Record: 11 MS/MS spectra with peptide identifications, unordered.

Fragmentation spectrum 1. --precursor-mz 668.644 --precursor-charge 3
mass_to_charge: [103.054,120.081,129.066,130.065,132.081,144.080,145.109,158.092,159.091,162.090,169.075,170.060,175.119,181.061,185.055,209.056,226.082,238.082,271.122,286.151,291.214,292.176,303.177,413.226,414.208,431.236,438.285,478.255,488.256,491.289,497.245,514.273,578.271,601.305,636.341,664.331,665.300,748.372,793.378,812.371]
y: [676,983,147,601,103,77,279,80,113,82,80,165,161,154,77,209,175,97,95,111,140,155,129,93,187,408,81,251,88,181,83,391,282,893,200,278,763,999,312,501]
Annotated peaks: 120.081 is immonium F, 145.109 is intact tag, 158.092 is y_1-NH3, 159.091 is immonium W, 175.119 is y_1, 286.151 is y_2-NH3, 292.176 is b_1, 303.177 is y_2, 413.226 is y_3-H2O, 414.208 is y_3-NH3, 431.236 is y_3, 478.255 is b_2, 514.273 is y_4-CH4SO, 578.271 is y_4, 601.305 is y_5-CH4SO, 636.341 is a_3, 664.331 is b_3, 665.300 is y_5, 748.372 is y_6-CH4SO, 793.378 is b_4, 812.371 is y_6
Match: [iTRAQ4plex]-FWWENEGVFSM[Oxidation]QQR
Conf.: 99%
Bond coverage: 10 of 13; From protein: Myeloperoxidase (MPO, P05164); Residues whose order the peaks leave open: N5-V8

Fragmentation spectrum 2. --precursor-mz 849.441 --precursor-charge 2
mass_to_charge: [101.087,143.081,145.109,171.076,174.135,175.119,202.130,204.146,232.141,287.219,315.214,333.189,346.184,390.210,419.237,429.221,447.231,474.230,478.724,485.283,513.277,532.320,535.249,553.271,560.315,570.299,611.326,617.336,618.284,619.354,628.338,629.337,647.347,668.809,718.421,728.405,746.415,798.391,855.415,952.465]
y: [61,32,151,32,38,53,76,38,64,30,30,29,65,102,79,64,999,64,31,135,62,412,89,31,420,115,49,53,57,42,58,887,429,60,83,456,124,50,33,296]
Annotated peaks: 145.109 is intact tag, 175.119 is y_1, 204.146 is a_1, 232.141 is b_1, 333.189 is b_2, 390.210 is b_3, 419.237 is a_4, 429.221 is b_4-H2O, 447.231 is b_4, 513.277 is y_5, 532.320 is a_5, 553.271 is y_6-NH3, 560.315 is b_5, 570.299 is y_6, 619.354 is a_6, 629.337 is b_6-H2O, 647.347 is b_6, 718.421 is a_7, 728.405 is b_7-H2O, 746.415 is b_7, 798.391 is y_8, 855.415 is y_9, 952.465 is y_10
Match: [iTRAQ4plex]-STGGISVPGPMGPSGPR
Conf.: 99%
Bond coverage: 12 of 16; From protein: Collagen alpha-1(I) chain (COL1A1, P02452); Residues whose order the peaks leave open: P10-M11, P13-P16

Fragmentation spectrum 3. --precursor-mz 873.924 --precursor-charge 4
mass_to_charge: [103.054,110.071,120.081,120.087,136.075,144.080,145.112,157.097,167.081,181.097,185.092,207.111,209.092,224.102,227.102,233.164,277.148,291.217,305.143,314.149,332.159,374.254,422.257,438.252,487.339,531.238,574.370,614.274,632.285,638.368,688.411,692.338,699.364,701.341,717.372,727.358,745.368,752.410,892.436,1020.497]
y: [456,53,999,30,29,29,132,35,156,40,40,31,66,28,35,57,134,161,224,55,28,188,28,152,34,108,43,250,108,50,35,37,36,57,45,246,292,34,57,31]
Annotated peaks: 110.071 is immonium H, 120.081 is immonium F, 136.075 is immonium Y, 157.097 is internal PS-CO, 167.081 is internal PS-H2O, 185.092 is internal PS, 209.092 is internal PE-H2O, 227.102 is internal PE, 277.148 is a_1, 291.217 is y_1, 305.143 is b_1, 314.149 is internal PSF-H2O, 332.159 is internal PSF, 374.254 is y_2-CH4SO, 438.252 is y_2, 487.339 is y_3-CH4SO, 531.238 is b_3, 574.370 is y_4-CH4SO, 614.274 is b_4-H2O, 632.285 is b_4, 638.368 is y_4, 688.411 is y_5-CH4SO, 692.338 is y_10++, 717.372 is a_5, 727.358 is b_5-H2O, 745.368 is b_5, 752.410 is y_5, 892.436 is b_6, 1020.497 is b_7
Match: [iTRAQ4plex]-C[Carbamidomethyl]PETLFQPSFIGMESAGIHETTYNSIM[Oxidation]K[iTRAQ4plex]
Conf.: 90%
Bond coverage: 11 of 27; Residues whose order the peaks leave open: P2-E3, P8-I18, H19-Y23, S25-I26

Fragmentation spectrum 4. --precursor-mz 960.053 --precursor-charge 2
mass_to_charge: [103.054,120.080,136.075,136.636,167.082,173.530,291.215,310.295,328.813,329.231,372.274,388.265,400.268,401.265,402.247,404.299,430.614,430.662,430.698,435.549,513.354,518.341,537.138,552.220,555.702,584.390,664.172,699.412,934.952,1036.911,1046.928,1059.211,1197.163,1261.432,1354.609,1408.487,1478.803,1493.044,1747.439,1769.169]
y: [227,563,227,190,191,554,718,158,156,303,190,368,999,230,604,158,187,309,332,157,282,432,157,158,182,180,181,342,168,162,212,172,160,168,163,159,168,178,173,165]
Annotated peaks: 120.080 is immonium F, 291.215 is y_1, 329.231 is b_2, 372.274 is a_3, 400.268 is b_3, 401.265 is y_2-H2O, 402.247 is y_2-NH3, 513.354 is b_4, 518.341 is y_3, 584.390 is b_5, 699.412 is b_6
Match: [iTRAQ4plex]-LAALADQWQFLVQK[iTRAQ4plex]
Conf.: 99%
Bond coverage: 7 of 13; From protein: Spectrin alpha chain, non-erythrocytic 1 (SPTAN1, Q13813); Residues whose order the peaks leave open: L1-A2, Q7-L11, V12-Q13

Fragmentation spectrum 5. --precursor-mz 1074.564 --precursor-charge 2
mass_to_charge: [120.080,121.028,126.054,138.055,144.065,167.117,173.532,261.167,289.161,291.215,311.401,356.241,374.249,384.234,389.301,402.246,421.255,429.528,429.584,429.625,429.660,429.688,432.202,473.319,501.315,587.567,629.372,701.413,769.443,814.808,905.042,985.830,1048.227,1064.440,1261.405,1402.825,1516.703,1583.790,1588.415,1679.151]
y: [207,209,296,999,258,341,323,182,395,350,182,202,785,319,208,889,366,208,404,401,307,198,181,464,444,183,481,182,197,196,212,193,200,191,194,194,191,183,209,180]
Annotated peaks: 120.080 is immonium F, 261.167 is a_2, 289.161 is b_2, 374.249 is a_3, 384.234 is b_3-H2O, 402.246 is b_3, 421.255 is y_3, 473.319 is a_4, 501.315 is b_4, 629.372 is b_5
Match: [iTRAQ4plex]-GSLVQASEANLQAAQDFVR
Conf.: 90%
Bond coverage: 5 of 18; From protein: Inter-alpha-trypsin inhibitor heavy chain H1 (ITIH1, P19827); Residues whose order the peaks leave open: G1-S2, A6-D16, F17-R19

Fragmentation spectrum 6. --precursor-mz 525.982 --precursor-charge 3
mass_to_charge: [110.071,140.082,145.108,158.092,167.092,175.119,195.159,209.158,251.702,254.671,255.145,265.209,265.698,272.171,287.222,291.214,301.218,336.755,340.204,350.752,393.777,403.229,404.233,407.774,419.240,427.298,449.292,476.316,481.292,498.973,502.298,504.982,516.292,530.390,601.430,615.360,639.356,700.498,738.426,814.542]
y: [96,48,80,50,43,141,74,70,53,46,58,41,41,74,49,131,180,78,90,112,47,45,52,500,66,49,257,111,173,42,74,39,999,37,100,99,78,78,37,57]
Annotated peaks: 145.108 is intact tag, 158.092 is y_1-NH3, 175.119 is y_1, 209.158 is b_1++, 255.145 is y_2-NH3, 265.698 is b_2++, 272.171 is y_2, 301.218 is b_3++, 350.752 is b_4++, 407.774 is b_5++, 419.240 is y_3, 481.292 is b_6++, 516.292 is y_4, 530.390 is b_2, 601.430 is b_3, 615.360 is y_5, 700.498 is b_4, 814.542 is b_5
Match: [iTRAQ4plex]-K[iTRAQ4plex]LAVNM[Oxidation]VPFPR
Conf.: 99%
Bond coverage: 10 of 10; Residues whose order the peaks leave open: none

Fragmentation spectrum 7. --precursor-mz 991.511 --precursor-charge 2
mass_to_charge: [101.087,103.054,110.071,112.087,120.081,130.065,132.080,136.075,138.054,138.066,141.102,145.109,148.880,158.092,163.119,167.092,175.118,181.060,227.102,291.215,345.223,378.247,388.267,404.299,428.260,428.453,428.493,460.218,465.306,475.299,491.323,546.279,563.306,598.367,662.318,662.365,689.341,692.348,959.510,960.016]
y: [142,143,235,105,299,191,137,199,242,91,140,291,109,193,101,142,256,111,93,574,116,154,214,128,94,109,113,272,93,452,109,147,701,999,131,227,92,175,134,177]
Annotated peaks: 112.087 is immonium R-NH3, 120.081 is immonium F, 145.109 is intact tag, 158.092 is y_1-NH3, 175.118 is y_1, 345.223 is y_3, 428.260 is y_4-CH4SO, 546.279 is b_3-NH3, 563.306 is b_3, 598.367 is y_6-CH4SO, 662.365 is y_6, 689.341 is b_11++, 692.348 is b_4, 959.510 is parent-CH4SO++, 960.016 is parent-CH4SO++ isotope
Match: [iTRAQ4plex]-RFDEILEASDGIM[Oxidation]VAR
Conf.: 90%
Bond coverage: 6 of 15; From protein: Pyruvate kinase PKM (PKM, P14618); Residues whose order the peaks leave open: R1-D3, I5-D10, I12-M13, V14-A15

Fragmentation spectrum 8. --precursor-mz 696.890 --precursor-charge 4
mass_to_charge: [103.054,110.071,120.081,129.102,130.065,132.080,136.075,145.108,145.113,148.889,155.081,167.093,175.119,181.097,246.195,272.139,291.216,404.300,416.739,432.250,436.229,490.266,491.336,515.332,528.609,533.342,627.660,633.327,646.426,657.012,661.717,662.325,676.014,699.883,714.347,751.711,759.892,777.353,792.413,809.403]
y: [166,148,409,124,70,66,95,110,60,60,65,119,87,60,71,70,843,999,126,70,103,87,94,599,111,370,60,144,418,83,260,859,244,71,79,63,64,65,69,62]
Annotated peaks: 291.216 is y_1, 404.300 is y_2, 490.266 is b_11+++, 515.332 is y_3-H2O, 528.609 is b_12+++, 533.342 is y_3, 633.327 is b_16+++, 646.426 is y_4, 657.012 is b_17+++, 676.014 is b_18+++, 792.413 is b_12++
Match: [iTRAQ4plex]-IVSRPEELREDDVGTGAGLLEIK[iTRAQ4plex]
Conf.: 90%
Bond coverage: 9 of 22; From protein: T-complex protein 1 subunit gamma (CCT3, P49368); Residues whose order the peaks leave open: I1-D11, V13-G16

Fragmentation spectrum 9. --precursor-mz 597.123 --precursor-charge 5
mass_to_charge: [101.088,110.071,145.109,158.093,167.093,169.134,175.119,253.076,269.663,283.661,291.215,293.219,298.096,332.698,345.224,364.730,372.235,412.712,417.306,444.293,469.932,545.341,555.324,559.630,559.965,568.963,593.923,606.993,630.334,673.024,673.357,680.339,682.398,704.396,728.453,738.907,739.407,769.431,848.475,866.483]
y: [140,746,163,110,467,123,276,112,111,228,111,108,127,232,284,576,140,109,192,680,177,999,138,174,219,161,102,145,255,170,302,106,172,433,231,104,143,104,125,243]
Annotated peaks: 110.071 is immonium H, 145.109 is intact tag, 158.093 is y_1-NH3, 175.119 is y_1, 298.096 is internal C[Carbamidomethyl]H, 332.698 is y_6-H2O++, 345.224 is y_3, 364.730 is b_4++, 417.306 is b_1, 444.293 is y_4, 469.932 is b_8+++, 545.341 is y_5, 568.963 is b_10+++, 630.334 is b_12+++, 673.024 is b_13+++, 673.357 is b_13+++ isotope, 680.339 is internal DEYK[iTRAQ4plex], 682.398 is y_6, 704.396 is b_8++, 728.453 is b_4, 769.431 is y_7, 848.475 is y_8-H2O, 866.483 is y_8
Match: [iTRAQ4plex]-K[iTRAQ4plex]PVDEYK[iTRAQ4plex]DC[Carbamidomethyl]HLAQVPSHTVVAR
Conf.: 99%
Bond coverage: 13 of 21; From protein: Serotransferrin (TF, P02787); Residues whose order the peaks leave open: P2-D4, E5-D8, C9-H10, L11-A12, V20-A21

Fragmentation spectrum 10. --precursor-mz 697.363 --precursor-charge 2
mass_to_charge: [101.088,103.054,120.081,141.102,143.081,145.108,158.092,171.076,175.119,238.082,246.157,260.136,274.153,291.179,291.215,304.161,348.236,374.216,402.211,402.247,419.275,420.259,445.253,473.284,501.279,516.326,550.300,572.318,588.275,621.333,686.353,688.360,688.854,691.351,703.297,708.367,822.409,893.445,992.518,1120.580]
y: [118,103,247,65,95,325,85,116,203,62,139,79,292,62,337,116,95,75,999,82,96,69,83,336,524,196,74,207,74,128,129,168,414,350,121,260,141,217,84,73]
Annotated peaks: 120.081 is immonium F, 145.108 is intact tag, 158.092 is y_1-NH3, 175.119 is y_1, 246.157 is a_1, 274.153 is b_1, 304.161 is y_2, 374.216 is a_2, 402.211 is b_2, 473.284 is a_3, 501.279 is b_3, 550.300 is y_4, 572.318 is b_4, 621.333 is y_5, 686.353 is b_5, 688.360 is parent-H2O++, 688.854 is parent-NH3++, 708.367 is y_6, 822.409 is y_7, 893.445 is y_8, 992.518 is y_9, 1120.580 is y_10
Match: [iTRAQ4plex]-EQVANSAFVER
Conf.: 99%
Bond coverage: 9 of 10; Residues whose order the peaks leave open: F8-V9

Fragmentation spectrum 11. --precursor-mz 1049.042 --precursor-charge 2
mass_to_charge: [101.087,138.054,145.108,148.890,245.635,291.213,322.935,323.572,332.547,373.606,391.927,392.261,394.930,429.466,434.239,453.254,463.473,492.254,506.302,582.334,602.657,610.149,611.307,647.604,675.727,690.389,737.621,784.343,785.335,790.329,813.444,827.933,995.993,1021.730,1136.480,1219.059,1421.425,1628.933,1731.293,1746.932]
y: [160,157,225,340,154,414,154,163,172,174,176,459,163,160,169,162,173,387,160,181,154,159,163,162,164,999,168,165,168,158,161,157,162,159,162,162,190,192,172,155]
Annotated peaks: 145.108 is intact tag, 291.213 is y_1, 392.261 is y_2, 492.254 is b_3-H2O, 506.302 is y_3, 690.389 is y_5, 784.343 is b_5
Match: [iTRAQ4plex]-TYTC[Carbamidomethyl]NVDHK[iTRAQ4plex]PSNTK[iTRAQ4plex]
Conf.: 90%
Bond coverage: 5 of 13; Residues whose order the peaks leave open: T1-N5, V6-K9, P10-S11

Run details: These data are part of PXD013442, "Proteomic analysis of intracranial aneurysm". Organism of origin: Homo sapiens. The sample: material: brain vessel tissue; groups in itraq mix: control and three intracranial aneurysm subgroups (pooled). For digestion, trypsin was used. Peptides were fragmented with HCD and the spectra were recorded on LTQ Orbitrap.